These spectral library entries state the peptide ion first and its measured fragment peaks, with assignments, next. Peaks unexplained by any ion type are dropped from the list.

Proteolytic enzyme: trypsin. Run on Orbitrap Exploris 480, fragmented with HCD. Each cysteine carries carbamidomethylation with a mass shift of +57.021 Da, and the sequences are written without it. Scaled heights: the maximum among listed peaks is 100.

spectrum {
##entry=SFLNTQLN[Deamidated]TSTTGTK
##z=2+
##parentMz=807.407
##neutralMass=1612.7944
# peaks
1266.622, int 43.3 [y12+]
1249.604, int 16.0 [y12-NH3+]
1248.613, int 11.4 [y12-H2O+]
1152.578, int 43.8 [y11+]
1051.530, int 33.2 [y10+]
1034.504, int 18.9 [y10-NH3+]
923.471, int 72.4 [y9+]
810.386, int 88.5 [y8+]
695.360, int 29.8 [y7+]
681.847, int 11.2 [y13-NH3++]
673.333, int 12.0 [b6-H2O+]
625.312, int 21.3 [y12-H2O++ 13C]
624.809, int 14.3 [y12-H2O++]
594.311, int 21.7 [y6+]
563.285, int 13.8 [b5+]
406.230, int 12.3 [y4+]
348.192, int 31.1 [b3+]
305.182, int 11.5 [y3+]
235.108, int 100.0 [b2+]
207.113, int 87.6 [a2+]
147.113, int 28.9 [y1+]
129.102, int 30.1 [y1-H2O+]
120.081, int 11.7 [immonium F]
101.071, int 11.8 [immonium Q]
}
Confidence in the match: almost certain, 99%